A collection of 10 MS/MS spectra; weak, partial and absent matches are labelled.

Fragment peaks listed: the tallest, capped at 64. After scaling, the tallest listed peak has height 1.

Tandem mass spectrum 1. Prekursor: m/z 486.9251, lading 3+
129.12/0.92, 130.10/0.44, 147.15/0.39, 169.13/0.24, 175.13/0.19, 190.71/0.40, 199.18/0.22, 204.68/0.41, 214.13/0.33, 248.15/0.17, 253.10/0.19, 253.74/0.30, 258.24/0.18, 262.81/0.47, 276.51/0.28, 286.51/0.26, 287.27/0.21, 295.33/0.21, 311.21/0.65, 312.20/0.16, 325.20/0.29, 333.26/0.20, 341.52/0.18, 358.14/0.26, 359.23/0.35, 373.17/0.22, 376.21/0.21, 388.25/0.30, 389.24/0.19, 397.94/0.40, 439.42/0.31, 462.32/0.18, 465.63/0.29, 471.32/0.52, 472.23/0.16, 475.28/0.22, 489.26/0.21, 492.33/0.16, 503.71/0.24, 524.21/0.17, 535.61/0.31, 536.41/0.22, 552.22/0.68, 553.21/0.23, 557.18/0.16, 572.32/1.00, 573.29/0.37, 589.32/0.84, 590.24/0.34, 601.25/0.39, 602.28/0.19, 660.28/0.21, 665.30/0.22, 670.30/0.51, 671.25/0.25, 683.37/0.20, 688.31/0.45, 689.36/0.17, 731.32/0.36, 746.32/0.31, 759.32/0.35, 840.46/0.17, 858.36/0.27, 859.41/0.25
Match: unknown

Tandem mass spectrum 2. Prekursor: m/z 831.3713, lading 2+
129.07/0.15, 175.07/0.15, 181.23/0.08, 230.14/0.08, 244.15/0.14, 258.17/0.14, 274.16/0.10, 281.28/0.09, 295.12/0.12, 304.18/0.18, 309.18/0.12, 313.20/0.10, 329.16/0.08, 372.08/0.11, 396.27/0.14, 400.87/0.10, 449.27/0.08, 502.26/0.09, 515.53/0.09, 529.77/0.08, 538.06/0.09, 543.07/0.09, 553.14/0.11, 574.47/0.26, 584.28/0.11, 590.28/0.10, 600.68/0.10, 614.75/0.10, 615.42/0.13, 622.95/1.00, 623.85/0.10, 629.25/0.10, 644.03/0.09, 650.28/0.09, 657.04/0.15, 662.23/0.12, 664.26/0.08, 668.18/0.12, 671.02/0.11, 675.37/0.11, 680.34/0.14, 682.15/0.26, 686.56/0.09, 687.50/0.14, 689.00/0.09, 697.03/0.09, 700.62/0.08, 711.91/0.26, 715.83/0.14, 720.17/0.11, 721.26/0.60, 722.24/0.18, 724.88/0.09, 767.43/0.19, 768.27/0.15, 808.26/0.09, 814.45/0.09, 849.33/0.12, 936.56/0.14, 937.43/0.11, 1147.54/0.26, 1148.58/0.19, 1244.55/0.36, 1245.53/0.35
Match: unidentified

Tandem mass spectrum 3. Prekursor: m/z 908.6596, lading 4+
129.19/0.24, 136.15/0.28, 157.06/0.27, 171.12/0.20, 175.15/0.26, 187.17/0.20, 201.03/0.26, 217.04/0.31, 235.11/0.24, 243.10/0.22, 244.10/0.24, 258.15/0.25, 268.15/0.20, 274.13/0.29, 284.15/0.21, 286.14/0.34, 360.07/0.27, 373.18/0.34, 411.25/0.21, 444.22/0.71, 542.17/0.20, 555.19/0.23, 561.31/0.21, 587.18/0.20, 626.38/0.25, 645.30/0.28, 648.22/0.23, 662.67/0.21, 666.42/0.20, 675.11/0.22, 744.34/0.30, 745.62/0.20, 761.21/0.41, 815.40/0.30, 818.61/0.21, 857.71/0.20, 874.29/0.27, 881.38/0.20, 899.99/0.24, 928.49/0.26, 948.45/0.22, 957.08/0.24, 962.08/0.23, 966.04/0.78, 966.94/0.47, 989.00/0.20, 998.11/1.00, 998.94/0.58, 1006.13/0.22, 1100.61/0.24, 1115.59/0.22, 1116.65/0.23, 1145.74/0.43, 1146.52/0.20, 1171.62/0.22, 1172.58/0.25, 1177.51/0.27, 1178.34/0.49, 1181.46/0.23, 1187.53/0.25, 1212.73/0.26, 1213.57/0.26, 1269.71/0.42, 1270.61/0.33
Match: DGLDTSSSSELNAPFDPHSM[+15.9949]DSHSGDIAVIEEVR with an M+1 precursor
Probability: 90%
Close rivals: DGLDTSSSSELN[+0.9840]APFDPHSM[+15.9949]DSHSGDIAVIEEVR - 5%
Fragment annotation, taking the likeliest candidate: 157.06 is y1-H2O, 175.15 is y1, 258.15 is a3, 268.15 is b3-H2O, 274.13 is y2, 286.14 is b3, 645.30 is y5, 648.22 is a7, 744.34 is y6, 815.40 is y7, 928.49 is y8, 989.00 is y18-H2O++, 998.11 is y18++, 1100.61 is y10, 1172.58 is y33+++, 1177.51 is y21++, 1187.53 is y11

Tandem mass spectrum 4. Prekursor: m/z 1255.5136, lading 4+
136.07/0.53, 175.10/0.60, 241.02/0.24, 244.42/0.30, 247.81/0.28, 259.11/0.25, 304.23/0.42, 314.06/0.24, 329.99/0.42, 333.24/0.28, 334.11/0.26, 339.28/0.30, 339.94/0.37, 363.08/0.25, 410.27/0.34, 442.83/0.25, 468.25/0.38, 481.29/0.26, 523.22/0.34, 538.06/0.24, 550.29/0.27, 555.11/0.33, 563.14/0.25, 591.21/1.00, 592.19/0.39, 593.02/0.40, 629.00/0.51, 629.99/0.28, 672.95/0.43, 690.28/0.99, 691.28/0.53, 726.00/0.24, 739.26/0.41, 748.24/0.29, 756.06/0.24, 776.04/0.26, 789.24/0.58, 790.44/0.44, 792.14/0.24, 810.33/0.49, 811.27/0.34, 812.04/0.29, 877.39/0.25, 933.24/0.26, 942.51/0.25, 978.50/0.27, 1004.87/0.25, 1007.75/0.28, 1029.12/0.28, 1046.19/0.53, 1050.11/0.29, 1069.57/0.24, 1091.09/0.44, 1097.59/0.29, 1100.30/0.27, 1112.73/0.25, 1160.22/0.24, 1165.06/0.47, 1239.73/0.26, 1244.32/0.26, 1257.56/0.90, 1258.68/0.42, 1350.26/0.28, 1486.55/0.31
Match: no reliable match

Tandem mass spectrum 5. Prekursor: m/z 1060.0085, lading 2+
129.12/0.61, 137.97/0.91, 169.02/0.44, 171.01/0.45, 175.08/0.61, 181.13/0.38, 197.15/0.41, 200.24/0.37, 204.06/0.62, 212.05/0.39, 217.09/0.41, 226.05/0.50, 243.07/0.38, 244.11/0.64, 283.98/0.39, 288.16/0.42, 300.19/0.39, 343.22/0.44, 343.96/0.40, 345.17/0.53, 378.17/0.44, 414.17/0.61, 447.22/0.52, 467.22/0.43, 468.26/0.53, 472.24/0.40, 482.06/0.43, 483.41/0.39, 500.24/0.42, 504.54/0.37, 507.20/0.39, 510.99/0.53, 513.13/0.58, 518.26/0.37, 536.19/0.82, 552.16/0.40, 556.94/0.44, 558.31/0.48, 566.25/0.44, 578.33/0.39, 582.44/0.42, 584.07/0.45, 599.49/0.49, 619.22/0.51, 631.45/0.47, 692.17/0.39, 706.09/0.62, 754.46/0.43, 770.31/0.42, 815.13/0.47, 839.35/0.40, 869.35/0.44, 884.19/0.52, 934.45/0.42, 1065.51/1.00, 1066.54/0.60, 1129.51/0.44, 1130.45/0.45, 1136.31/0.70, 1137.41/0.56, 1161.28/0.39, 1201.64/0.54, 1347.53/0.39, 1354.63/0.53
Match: none found

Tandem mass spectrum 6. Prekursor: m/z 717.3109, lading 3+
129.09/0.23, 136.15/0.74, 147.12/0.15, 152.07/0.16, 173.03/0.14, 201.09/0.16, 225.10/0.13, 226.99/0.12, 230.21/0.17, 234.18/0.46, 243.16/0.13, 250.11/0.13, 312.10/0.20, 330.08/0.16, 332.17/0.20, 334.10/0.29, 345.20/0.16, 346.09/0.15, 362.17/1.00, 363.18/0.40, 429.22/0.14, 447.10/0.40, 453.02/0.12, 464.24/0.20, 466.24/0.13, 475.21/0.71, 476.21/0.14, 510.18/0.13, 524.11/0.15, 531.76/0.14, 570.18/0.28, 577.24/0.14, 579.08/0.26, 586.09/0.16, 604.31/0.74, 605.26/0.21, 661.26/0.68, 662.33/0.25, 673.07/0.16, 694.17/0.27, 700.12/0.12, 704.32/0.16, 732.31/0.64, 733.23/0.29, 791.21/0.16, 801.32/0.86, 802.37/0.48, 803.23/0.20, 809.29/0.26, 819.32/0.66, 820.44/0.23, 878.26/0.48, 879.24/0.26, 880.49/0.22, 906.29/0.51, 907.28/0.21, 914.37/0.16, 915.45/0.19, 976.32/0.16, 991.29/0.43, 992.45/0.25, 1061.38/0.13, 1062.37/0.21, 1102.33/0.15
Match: [-17.0265]-QLHIEGASLELS[+79.9663]DDDTESK
Probability: 99%
Fragment annotation: 129.09 is y1-H2O, 147.12 is y1, 225.10 is b2, 234.18 is y2, 334.10 is a3, 345.20 is b3-NH3 or y3-H2O, 362.17 is b3, 363.18 is y3, 464.24 is y4, 475.21 is b4, 476.21 is b4 isotope, 531.76 is b10++, 579.08 is y5 or b11-H2O++, 604.31 is b5, 605.26 is b5 isotope, 661.26 is b6, 662.33 is b6 isotope, 694.17 is y6, 704.32 is a7, 732.31 is b7, 733.23 is b7 isotope, 801.32 is b8-H2O, 802.37 is b8-H2O isotope, 809.29 is y7, 819.32 is b8, 820.44 is b8 isotope, 878.26 is y8-H3PO4, 879.24 is y8-H3PO4 isotope, 914.37 is y17-H3PO4++ or b9-H2O, 976.32 is y8, 1061.38 is b10

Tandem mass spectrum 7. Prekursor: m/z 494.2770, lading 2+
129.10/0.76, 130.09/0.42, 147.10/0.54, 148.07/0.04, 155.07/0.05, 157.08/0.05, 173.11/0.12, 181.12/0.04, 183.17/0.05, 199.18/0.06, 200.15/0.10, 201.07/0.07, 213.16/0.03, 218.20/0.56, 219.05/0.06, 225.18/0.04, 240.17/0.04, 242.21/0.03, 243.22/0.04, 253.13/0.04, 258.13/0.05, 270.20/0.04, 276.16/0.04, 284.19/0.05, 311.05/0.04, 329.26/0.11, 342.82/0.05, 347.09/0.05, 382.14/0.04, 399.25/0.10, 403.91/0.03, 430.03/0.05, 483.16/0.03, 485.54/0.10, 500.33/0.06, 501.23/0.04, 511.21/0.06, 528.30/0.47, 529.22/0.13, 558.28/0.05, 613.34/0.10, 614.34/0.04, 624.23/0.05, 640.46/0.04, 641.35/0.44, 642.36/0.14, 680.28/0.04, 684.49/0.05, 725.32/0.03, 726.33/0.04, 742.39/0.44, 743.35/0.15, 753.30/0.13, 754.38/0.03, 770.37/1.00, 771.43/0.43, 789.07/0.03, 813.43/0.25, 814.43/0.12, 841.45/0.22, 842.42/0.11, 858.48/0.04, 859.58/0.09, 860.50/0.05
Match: RLEELEAK
Probability: 90%
Fragment annotation: 129.10 is a1, 147.10 is y1, 200.15 is y2-H2O, 218.20 is y2, 242.21 is a2, 253.13 is b2-NH3, 270.20 is b2, 329.26 is y3-H2O, 382.14 is b3-NH3, 399.25 is b3, 485.54 is precursor-H2O++, 500.33 is a4, 511.21 is b4-NH3, 528.30 is b4, 529.22 is b4 isotope, 613.34 is a5, 641.35 is b5, 642.36 is b5 isotope, 753.30 is b6-NH3, 754.38 is b6-NH3 isotope, 770.37 is b6, 771.43 is b6 isotope, 813.43 is y7-H2O or a7, 841.45 is b7, 842.42 is b7 isotope

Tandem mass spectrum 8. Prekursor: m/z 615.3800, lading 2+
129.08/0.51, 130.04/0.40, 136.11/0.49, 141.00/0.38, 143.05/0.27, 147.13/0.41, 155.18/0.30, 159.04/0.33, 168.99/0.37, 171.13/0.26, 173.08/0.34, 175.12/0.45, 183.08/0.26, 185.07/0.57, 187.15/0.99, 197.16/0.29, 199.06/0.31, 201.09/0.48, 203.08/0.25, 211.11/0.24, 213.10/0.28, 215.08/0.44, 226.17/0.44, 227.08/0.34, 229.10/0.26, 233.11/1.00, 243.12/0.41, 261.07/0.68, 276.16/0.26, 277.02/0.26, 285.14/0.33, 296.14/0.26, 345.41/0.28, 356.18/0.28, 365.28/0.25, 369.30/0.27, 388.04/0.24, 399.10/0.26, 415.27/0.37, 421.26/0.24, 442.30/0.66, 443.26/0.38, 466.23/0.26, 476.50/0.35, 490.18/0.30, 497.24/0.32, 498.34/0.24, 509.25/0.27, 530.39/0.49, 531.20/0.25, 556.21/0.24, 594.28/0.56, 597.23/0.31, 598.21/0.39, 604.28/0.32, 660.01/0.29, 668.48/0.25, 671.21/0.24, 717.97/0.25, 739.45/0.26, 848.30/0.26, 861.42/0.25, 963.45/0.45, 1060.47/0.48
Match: no peptide assigned

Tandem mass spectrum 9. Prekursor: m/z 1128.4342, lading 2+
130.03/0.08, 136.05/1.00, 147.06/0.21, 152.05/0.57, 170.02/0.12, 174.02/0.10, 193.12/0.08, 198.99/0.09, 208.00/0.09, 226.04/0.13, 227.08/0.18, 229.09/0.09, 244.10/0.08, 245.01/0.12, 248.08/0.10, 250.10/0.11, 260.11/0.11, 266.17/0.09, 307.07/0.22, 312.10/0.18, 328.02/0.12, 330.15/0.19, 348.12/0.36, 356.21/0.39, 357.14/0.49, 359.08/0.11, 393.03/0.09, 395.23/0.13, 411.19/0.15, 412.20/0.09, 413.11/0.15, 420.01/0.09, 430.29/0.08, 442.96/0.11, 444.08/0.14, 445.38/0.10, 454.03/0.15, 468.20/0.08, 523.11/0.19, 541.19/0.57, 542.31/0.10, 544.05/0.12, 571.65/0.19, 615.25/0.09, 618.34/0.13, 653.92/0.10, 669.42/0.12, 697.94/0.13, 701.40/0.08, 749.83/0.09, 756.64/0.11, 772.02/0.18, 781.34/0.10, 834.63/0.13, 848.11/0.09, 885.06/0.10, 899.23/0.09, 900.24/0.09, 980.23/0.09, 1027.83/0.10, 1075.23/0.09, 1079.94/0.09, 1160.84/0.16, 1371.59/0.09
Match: [-17.0265]-QDEMDES[+79.9663]DDDLDDKPSPIK with an M+1 precursor
Probability: 99%
Fragment annotation: 130.03 is y1-NH3, 147.06 is y1, 198.99 is a2, 227.08 is b2, 260.11 is y2, 328.02 is a3, 356.21 is b3, 357.14 is y3, 444.08 is y4, 541.19 is y5, 542.31 is y5 isotope, 669.42 is y6, 885.06 is y15++, 899.23 is y8

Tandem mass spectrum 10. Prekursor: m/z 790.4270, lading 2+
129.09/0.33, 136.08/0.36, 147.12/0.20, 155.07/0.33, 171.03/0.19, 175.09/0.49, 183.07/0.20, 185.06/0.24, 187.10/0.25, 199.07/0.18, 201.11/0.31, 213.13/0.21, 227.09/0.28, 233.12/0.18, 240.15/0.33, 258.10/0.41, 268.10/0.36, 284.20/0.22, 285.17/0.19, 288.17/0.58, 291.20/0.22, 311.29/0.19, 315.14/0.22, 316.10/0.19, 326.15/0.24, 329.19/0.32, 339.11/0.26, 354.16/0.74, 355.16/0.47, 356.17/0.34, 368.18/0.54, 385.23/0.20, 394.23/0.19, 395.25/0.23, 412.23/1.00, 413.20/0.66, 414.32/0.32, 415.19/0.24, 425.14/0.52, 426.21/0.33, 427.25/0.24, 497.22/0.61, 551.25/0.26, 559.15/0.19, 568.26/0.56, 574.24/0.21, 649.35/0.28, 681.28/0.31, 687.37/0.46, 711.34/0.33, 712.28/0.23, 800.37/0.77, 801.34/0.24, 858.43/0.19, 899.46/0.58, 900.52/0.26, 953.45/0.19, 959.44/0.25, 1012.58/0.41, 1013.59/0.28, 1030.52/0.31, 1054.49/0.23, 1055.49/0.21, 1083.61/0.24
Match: [-17.0265]-QQQEALVLQVGDLR
Probability: 99%
Fragment annotation: 175.09 is y1, 240.15 is b2, 288.17 is y2, 368.18 is b3, 385.23 is y3-H2O, 497.22 is b4, 551.25 is b5-NH3, 568.26 is b5, 681.28 is b6, 687.37 is y6, 800.37 is y7, 801.34 is y7 isotope, 899.46 is y8, 900.52 is y8 isotope, 1012.58 is y9, 1013.59 is y9 isotope, 1083.61 is y10

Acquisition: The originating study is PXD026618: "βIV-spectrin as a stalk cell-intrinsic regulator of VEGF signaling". This sample is of Mus musculus origin. The study asks how the cytoskeletal protein betaIV-spectrin regulates sprouting angiogenesis and VEGF receptor 2 signaling. Proteomes and phosphoproteomes of control and betaIV-spectrin knockdown (shRNA) mouse embryonic endothelial cells were compared by label-free LC-MS/MS. The measurements were made on Orbitrap Fusion Lumos. The fragment scans are low resolution (about ±0.5 m/z).